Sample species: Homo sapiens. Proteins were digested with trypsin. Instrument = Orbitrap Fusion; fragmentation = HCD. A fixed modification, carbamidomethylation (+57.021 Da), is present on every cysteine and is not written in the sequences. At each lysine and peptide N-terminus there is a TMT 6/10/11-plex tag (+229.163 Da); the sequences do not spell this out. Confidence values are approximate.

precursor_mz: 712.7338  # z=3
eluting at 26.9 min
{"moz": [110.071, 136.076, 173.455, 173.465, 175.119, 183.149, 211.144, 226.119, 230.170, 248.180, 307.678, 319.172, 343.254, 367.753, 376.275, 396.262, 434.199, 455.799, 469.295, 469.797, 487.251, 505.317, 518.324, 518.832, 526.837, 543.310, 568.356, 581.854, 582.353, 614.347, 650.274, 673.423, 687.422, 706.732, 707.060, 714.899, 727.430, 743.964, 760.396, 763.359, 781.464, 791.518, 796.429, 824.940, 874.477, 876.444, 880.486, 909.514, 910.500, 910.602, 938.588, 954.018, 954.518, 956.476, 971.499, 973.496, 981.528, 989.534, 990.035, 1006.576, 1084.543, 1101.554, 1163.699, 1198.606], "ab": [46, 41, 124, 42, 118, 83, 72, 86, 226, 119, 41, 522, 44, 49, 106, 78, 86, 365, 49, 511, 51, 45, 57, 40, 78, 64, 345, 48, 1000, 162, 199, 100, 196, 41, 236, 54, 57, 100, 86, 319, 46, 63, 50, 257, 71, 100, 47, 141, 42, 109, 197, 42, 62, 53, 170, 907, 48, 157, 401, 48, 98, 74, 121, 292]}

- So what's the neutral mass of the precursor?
  It comes to 2135.180 Da, via (m/z − 1.00728) × 3.

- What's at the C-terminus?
  Arginine, i.e. R.

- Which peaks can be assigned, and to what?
  175.119 (y1 +R), 319.172 (y3 +GS), 434.199 (y4 +D), 650.274 (y6 +SE), 763.359 (y7 +L), 876.444 (y8 +I), 973.496 (y9 +P), 487.251 (y9^2), 1101.554 (y10 +Q), 1198.606 (y11 +P), 880.486 (y14^2 +KGF), 367.753 (b2^2 +FK), 791.518 (b3 +G), 396.262 (b3^2), 938.588 (b4 +F), 469.797 (b4^2), 518.324 (b5^2 +P), 1163.699 (b6 +Q), 582.353 (b6^2), 687.422 (b8^2 +PI), 743.964 (b9^2 +L), 909.514 (b12^2 +SED), 956.476 (y9-17), 706.732 (prec-18^3), 707.060 (prec-17^3), 183.149 (PI-28 internal), 211.144 (PI internal), 226.119 (PQ internal), 230.170 (tag ion)

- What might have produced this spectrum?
  FKGFPQPILSEDGSR 0.99

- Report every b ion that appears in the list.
  b2, b3, b4, b5, b6, b8, b9 and b12.

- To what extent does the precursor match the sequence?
  Calculation gives m/z 712.7333, hence an error of +0.7 ppm.